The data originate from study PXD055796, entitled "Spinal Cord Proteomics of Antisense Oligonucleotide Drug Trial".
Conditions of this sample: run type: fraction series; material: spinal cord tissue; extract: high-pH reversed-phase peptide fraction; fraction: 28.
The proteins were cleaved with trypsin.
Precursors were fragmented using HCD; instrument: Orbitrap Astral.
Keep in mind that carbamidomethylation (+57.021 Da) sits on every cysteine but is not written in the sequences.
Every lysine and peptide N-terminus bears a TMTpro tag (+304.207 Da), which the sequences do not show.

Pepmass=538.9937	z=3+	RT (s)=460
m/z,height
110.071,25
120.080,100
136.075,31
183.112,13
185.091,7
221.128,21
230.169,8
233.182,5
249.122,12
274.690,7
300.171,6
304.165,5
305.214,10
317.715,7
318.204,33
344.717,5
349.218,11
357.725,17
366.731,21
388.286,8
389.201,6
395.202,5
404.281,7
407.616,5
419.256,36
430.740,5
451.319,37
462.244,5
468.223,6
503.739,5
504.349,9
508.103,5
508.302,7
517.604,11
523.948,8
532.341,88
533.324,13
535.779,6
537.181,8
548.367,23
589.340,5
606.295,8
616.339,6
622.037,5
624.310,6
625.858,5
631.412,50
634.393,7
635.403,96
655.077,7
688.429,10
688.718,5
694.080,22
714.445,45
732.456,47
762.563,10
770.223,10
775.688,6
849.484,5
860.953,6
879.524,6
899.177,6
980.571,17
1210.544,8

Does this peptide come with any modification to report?
Negative.

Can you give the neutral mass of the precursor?
Take the m/z, subtract 1.00728, multiply what remains by 3, and you get 1613.959 Da.

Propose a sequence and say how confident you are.
NLVTFTPSK - almost certain

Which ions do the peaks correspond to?
ion	m/z
imm F	120.080
internal PS	185.091
internal TF-CO	221.128
internal TF	249.122
cleaved tag	305.214
y3++	318.204
b1	419.256
y1	451.319
a2	504.349
b2	532.341
b3	631.412
y3	635.403
b4-H2O	714.445
b4	732.456
b5	879.524
b6	980.571